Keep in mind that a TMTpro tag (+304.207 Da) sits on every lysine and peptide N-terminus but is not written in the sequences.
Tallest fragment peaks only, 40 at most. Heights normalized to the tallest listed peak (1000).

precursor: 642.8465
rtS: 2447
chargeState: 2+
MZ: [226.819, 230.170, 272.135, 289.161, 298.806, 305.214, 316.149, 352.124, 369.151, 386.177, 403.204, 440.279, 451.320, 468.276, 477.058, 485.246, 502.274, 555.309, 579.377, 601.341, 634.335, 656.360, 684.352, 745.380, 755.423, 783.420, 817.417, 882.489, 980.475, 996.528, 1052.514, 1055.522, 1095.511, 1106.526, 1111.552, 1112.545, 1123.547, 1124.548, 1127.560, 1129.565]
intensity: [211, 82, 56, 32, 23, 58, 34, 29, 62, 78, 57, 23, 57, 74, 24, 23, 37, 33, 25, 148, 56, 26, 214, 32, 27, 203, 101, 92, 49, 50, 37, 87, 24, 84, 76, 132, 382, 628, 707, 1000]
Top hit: YSEVVNNR
Chance of being right: 99%
Other possibilities: -
Modifications: only the fixed ones | Formula: C49[13C]7H90N14[15N]2O18 | Monoisotopic mass: 1283.6795 Da | Bonds covered: 6 of 7 | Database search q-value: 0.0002 | Protein's organism: Bdellovibrio bacteriovorus | Observed mass: 1283.678 Da | Residues the ladder does not order: N7-R8
Ion assignments: 272.135 -> y2-NH3, 289.161 -> y2, 305.214 -> intact tag, 316.149 -> int SEV, 386.177 -> y3-NH3, 403.204 -> y3, 440.279 -> a1, 468.276 -> b1, 485.246 -> y4-NH3, 502.274 -> y4, 555.309 -> b2, 601.341 -> y5, 634.335 -> precursor-NH3^2, 656.360 -> a3, 684.352 -> b3, 755.423 -> a4, 783.420 -> b4, 817.417 -> y7, 882.489 -> b5, 996.528 -> b6

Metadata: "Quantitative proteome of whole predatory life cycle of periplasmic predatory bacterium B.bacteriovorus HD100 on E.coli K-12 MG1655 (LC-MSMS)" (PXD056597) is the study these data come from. The sample was sourced from Bdellovibrio bacteriovorus HD100. Experimental condition: strain: HD100 and K-12 MG1655; material: cell pellet; genotype: wild type; medium: Ca/HEPES buffer. Protease for the digest: trypsin. The instrument was Orbitrap Fusion Lumos.